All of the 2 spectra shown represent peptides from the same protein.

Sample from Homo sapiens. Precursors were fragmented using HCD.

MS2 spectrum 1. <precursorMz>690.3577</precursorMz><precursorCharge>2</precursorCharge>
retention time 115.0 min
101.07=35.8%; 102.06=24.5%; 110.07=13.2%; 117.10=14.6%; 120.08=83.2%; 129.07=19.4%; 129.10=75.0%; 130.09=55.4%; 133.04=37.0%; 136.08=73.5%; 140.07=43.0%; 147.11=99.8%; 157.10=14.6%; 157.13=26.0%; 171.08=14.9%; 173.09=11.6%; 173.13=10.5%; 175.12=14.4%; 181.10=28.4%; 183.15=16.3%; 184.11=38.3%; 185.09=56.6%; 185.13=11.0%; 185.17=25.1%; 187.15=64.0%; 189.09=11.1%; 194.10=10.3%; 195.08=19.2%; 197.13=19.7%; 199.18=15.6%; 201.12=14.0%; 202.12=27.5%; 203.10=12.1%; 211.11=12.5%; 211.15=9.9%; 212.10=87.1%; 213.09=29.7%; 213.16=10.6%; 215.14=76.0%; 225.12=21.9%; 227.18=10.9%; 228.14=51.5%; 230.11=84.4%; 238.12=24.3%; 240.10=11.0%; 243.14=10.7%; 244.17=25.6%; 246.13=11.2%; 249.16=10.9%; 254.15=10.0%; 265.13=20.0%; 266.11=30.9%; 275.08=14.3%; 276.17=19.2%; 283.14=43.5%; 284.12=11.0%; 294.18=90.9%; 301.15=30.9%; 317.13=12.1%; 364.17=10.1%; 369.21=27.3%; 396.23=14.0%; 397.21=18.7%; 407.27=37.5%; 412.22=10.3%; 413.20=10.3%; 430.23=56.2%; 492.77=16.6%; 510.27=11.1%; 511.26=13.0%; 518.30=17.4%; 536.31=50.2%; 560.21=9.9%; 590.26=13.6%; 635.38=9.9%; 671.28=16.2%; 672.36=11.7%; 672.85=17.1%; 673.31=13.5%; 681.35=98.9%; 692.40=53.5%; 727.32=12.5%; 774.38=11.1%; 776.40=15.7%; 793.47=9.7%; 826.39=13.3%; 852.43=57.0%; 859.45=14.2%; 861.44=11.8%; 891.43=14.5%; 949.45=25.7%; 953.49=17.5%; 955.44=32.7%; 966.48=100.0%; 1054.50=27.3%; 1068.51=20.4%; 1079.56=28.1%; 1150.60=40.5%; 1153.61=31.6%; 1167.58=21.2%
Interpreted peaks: [(147.11, "y1 +K"), (294.18, "y2 +F"), (407.27, "y3 +L"), (536.31, "y4 +E"), (635.38, "y5 +V"), (692.40, "y6 +G"), (852.43, "y7 +C(+57.02)"), (966.48, "y8 +N"), (1079.56, "y9 +L"), (1150.60, "y10 +A"), (230.11, "b2 +QT"), (301.15, "b3 +A"), (129.10, "y1-H2O"), (130.09, "y1-NH3"), (276.17, "y2-H2O"), (518.30, "y4-H2O"), (949.45, "y8-NH3"), (212.10, "b2-H2O"), (213.09, "b2-NH3"), (283.14, "b3-H2O"), (396.23, "b4-H2O"), (397.21, "b4-NH3"), (510.27, "b5-H2O"), (511.26, "b5-NH3"), (671.28, "b6-NH3"), (727.32, "b7-H2O"), (826.39, "b8-H2O"), (955.44, "b9-H2O"), (101.07, "a1"), (202.12, "a2"), (681.35, "p-H2O^2+"), (157.10, "internal GV"), (157.13, "internal AL-CO"), (173.09, "internal TA"), (185.13, "internal AL"), (215.14, "internal EL-CO"), (225.12, "internal EL-H2O"), (228.14, "internal LN"), (243.14, "internal EL"), (275.08, "internal NC(+57.02)"), (317.13, "internal C(+57.02)GV"), (102.06, "imm. E"), (120.08, "imm. F"), (133.04, "imm. C(cam)")]
Putative peptide: QTALNC(+57.02)GVELFK [0.99]

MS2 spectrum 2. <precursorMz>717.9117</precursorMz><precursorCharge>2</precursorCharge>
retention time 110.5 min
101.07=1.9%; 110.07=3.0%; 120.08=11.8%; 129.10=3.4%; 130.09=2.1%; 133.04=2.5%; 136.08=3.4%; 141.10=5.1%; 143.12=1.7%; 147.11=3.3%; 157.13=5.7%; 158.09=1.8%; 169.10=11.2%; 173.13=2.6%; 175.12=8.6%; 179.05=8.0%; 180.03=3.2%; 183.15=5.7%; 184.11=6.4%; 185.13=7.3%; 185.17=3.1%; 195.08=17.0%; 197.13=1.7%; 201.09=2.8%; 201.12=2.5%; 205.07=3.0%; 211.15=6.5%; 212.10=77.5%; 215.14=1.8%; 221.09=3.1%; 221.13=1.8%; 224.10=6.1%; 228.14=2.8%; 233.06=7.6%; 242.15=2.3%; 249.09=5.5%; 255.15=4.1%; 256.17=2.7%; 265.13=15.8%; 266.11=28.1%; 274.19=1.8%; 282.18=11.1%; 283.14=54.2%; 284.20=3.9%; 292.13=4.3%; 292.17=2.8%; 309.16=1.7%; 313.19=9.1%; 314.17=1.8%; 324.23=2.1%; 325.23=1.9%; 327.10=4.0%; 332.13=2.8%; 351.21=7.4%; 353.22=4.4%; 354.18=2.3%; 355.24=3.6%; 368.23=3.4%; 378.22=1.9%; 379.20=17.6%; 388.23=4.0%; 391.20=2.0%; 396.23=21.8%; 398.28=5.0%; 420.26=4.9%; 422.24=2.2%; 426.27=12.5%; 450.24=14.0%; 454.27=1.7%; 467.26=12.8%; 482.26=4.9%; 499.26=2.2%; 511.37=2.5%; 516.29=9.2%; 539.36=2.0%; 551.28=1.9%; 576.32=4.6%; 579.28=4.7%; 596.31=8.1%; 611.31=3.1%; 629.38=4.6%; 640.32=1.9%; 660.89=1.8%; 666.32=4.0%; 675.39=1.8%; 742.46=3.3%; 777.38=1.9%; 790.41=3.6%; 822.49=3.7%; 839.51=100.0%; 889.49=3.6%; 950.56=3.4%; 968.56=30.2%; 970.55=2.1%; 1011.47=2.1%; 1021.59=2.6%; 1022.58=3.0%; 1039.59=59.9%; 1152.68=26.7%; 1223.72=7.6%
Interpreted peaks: [(175.12, "y1 +R"), (274.19, "y2 +V"), (388.23, "y3 +N"), (516.29, "y4 +Q"), (629.38, "y5 +I"), (742.46, "y6 +L"), (839.51, "y7 +P"), (420.26, "y7^2+"), (968.56, "y8 +E"), (1039.59, "y9 +A"), (1152.68, "y10 +L"), (1223.72, "y11 +A"), (660.89, "y12^2+ +P"), (212.10, "b2 +NP"), (283.14, "b3 +A"), (396.23, "b4 +L"), (467.26, "b5 +A"), (596.31, "b6 +E"), (158.09, "y1-NH3"), (499.26, "y4-NH3"), (822.49, "y7-NH3"), (1021.59, "y9-H2O"), (195.08, "b2-NH3"), (265.13, "b3-H2O"), (266.11, "b3-NH3"), (378.22, "b4-H2O"), (379.20, "b4-NH3"), (450.24, "b5-NH3"), (579.28, "b6-NH3"), (184.11, "a2"), (255.15, "a3"), (368.23, "a4"), (141.10, "internal PA-CO"), (157.13, "internal AL-CO"), (169.10, "internal PA"), (183.15, "internal PL-CO"), (185.13, "internal AL"), (201.09, "internal AE"), (211.15, "internal PL"), (242.15, "internal IQ"), (256.17, "internal ALA"), (282.18, "internal PAL"), (314.17, "internal LAE"), (324.23, "internal PLI"), (353.22, "internal PALA"), (355.24, "internal LIQ"), (482.26, "internal PALAE"), (101.07, "imm. Q"), (1022.58, "y9-H2O iso1")]
Putative peptide: NPALAEPLIQNVR [0.99]

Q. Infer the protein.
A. Carbamoyl-phosphate synthase [ammonia], mitochondrial (CPS1, P31327).

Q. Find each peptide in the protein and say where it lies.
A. NPALAEPLIQNVR (267-279), QTALNCGVELFK (511-522).

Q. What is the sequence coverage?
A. The peptides include 25 of the 1500 residues of the protein (2%).